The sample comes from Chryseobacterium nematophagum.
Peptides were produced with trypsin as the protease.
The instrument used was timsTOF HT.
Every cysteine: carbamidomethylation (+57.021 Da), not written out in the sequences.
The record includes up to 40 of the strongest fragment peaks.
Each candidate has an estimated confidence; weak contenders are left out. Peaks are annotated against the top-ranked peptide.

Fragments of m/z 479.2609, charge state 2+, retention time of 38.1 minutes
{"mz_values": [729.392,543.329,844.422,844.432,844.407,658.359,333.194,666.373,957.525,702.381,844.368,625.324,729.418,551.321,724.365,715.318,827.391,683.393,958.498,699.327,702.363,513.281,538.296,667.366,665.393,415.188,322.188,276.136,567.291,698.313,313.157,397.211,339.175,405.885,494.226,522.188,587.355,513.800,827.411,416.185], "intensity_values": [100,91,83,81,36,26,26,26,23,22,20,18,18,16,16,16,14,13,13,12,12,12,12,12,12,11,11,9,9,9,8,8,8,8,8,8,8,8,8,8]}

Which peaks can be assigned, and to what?
y2 333.194
y4 543.329
y5 658.359
y6 729.392
y7 844.422
b4 415.188
b6 625.324
y7-NH3 827.391
b5-H2O 494.226
internal ADPL 397.211

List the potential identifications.
LDADPLWK
Assignment confidence: near certain, 99%

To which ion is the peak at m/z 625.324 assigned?
Identity of m/z 625.324: b6 - the first 6 residues (LDADPL), charge 1+.

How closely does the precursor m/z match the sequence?
The deviation from the calculated m/z of 479.2556 is +11.0 ppm.

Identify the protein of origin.
Dipeptidyl-peptidase (D1631_02790, A0A3M7TD27), residues 501 to 508 (not unique: other genes encoding it, 1).